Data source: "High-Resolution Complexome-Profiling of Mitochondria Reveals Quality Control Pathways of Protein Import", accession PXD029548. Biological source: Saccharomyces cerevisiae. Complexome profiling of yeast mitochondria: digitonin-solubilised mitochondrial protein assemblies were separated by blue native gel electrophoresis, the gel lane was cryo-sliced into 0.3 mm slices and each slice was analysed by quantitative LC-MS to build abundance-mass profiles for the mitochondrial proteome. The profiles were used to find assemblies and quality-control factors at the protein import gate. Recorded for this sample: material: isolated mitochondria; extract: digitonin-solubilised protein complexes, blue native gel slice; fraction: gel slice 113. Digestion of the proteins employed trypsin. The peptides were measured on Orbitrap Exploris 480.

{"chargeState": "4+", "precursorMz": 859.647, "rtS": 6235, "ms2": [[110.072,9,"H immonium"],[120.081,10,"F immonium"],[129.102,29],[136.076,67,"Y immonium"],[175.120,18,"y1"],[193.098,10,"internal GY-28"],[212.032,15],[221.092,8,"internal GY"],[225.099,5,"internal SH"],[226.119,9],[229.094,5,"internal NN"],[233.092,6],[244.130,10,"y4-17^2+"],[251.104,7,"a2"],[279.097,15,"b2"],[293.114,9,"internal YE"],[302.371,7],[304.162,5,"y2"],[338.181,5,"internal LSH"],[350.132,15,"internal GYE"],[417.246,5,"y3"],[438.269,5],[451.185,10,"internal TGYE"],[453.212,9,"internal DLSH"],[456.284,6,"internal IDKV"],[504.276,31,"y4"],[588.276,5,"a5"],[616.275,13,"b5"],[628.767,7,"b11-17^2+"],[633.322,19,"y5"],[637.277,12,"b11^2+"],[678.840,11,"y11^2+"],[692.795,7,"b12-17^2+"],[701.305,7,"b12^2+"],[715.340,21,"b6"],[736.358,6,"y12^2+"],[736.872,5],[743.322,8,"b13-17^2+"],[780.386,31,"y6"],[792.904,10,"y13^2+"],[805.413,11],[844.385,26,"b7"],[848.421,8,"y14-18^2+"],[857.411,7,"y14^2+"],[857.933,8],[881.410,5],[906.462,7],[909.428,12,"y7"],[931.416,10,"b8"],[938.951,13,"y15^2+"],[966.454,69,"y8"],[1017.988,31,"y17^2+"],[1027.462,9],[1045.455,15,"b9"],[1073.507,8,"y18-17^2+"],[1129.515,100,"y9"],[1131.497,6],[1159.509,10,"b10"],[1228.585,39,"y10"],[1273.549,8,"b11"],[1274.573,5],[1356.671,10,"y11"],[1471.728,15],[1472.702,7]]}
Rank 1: YDLSHVESNNNQTGYEIDKVYGEFESLER
Reliability: secure
Explained intensity: 84%
Backbone bonds with an ion: 24 of 28
Protein: Putative mitochondrial translation system component PET127 (PET127, P32606)
Location: 402-430
Protein's organism: Saccharomyces cerevisiae
Precursor neutral mass: 3434.559 Da